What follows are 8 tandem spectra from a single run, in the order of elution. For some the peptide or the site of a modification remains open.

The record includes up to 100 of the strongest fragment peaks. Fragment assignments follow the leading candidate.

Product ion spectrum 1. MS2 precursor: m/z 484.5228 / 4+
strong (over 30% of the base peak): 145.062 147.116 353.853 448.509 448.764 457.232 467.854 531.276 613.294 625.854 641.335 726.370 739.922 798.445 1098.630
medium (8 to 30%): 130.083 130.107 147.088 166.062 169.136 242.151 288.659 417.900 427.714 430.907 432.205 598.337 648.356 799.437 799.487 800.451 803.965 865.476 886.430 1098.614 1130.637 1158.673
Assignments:
145.062: b(2)
448.509: y(18) 4+
448.764: y(18) 4+ 13C
457.232: b(5)
641.335: b(7)
739.922: y(15) 2+
798.445: y(8)
803.965: y(16) 2+
1098.630: y(11)
Likeliest peptide: SGPSKPSPVTAKPAVGQAQK
How sure: 0.90

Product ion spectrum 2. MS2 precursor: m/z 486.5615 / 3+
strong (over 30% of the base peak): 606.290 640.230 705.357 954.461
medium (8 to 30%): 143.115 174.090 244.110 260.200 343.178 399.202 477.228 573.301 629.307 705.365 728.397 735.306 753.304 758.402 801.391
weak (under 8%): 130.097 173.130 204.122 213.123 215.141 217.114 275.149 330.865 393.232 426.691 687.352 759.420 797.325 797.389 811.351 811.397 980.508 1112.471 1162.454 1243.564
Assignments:
260.200: y(2)
426.691: b(9) 2+
606.290: y(5)
640.230: b(7)
687.352: y(6)-H2O
705.357: y(6)
735.306: b(8)-H2O
753.304: b(8)
Likeliest peptide: DHGEGGSIVGC(+57.02)ELK
How sure: 0.90

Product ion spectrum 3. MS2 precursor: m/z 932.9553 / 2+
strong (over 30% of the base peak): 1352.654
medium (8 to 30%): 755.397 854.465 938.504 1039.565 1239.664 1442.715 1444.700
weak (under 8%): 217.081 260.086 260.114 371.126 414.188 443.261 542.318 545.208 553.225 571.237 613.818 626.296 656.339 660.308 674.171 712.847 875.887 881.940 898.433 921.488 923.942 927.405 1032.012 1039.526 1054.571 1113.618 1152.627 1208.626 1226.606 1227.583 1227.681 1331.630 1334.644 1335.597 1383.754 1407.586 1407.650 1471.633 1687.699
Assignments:
443.261: y(5)
921.488: y(10)-NH3
923.942: parent-H2O 2+
927.405: b(10)
938.504: y(10)
1152.627: y(12)
1239.664: y(13)
Likeliest peptide: GSSYSGSSLTPANVNPGAAK
How sure: 0.90

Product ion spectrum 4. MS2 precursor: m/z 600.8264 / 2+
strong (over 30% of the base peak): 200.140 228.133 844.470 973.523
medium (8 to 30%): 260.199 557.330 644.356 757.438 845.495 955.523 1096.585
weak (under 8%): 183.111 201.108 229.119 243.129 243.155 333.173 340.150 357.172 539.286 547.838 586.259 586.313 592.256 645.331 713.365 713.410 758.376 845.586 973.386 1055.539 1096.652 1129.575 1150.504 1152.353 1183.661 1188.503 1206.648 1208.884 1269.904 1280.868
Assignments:
200.140: a(2)
228.133: b(2)
260.199: y(2)
340.150: b(3)-NH3
357.172: b(3)
539.286: b(5)-H2O
557.330: y(5)
644.356: y(6)
757.438: y(7)
844.470: y(8)
973.523: y(9)
Likeliest peptide: NIESLSPAELK
How sure: 0.99

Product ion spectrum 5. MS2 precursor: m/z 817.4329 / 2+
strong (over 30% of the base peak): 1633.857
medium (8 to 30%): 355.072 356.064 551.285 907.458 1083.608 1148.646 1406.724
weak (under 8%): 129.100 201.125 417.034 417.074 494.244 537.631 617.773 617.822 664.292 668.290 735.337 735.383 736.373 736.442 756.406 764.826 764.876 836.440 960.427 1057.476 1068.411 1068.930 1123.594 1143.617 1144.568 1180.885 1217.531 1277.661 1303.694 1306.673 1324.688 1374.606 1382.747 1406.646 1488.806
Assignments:
551.285: y(5)
735.383: b(14)-H2O 2+
836.440: y(7)
907.458: y(8)
1123.594: b(11)-NH3
1277.661: y(12)
1306.673: b(13)-H2O
1324.688: b(13)
1633.857: parent
Likeliest peptide: KVEEAGIAWVGPSYK
How sure: 0.90

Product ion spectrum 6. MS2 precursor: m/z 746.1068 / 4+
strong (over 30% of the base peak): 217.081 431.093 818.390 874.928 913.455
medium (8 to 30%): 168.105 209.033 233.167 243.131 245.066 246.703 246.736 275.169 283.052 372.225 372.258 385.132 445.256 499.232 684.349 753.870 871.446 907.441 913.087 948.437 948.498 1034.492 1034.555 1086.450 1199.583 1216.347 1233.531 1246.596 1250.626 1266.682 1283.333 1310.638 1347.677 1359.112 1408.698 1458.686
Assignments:
217.081: a(2)
243.131: int IE
275.169: y(2)
372.225: y(3)
385.132: b(4)-H2O
499.232: b(9)-H2O 2+
753.870: y(13) 2+
818.390: y(14) 2+
874.928: y(15) 2+
1034.492: y(18) 2+
1233.531: b(11)
Likeliest peptide: DETGLNHFTAFIENGRIEDTPDHPQK
How sure: 0.60

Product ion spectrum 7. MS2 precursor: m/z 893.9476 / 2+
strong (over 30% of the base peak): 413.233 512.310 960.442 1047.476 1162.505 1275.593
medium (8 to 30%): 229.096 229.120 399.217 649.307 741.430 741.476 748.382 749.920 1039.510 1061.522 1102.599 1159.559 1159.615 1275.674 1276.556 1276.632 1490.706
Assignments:
229.120: int LD
413.233: b(4)
512.310: b(5)
649.307: y(5)
960.442: y(8)
1039.510: b(10)
1047.476: y(9)
1162.505: y(10)
1275.593: y(11)
Likeliest peptide: AILDVIDSPDVDLNC(+57.02)K
How sure: 0.90

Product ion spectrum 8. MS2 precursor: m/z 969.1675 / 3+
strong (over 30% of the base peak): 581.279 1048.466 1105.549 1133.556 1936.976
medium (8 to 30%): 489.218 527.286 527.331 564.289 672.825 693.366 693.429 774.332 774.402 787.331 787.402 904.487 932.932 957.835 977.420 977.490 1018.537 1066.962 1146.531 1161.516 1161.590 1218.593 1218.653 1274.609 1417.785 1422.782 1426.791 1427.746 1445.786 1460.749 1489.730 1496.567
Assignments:
489.218: b(9) 2+
581.279: b(11) 2+
672.825: b(13)-NH3 2+
787.402: b(15) 2+
904.487: y(8)
977.420: b(9)
1018.537: y(9)
1048.466: b(10)
1105.549: y(10)
1218.653: y(11)
1274.609: b(12)
1427.746: y(13)-H2O
1445.786: y(13)
1460.749: b(14)
Likeliest peptide: TDGKESDPFALLSVINISNNLENSTVK
How sure: 0.90

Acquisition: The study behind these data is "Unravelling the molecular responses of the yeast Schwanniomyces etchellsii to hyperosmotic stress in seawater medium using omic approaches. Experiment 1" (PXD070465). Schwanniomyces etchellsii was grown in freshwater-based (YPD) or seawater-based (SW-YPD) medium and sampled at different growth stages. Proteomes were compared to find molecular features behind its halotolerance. The sample: organism: Schwanniomyces etchellsii; strain: CECT 11406; material: yeast cells. The digestion used trypsin. These spectra were measured on TripleTOF 6600+.